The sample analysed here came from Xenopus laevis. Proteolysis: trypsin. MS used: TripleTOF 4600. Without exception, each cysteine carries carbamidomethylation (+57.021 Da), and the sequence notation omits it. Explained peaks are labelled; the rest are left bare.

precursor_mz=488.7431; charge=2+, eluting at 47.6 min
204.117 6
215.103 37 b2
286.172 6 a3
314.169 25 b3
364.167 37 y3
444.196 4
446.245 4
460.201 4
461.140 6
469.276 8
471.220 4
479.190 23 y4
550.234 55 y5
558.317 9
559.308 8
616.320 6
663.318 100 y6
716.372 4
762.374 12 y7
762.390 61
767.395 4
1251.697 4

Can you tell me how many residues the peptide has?
It contains 9 residues.

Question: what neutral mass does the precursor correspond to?
With 1.00728 as the proton mass, (m/z − 1.00728) × 2 = 975.472 Da.

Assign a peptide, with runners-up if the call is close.
DVVIADCGK
Confidence: almost certain, 99%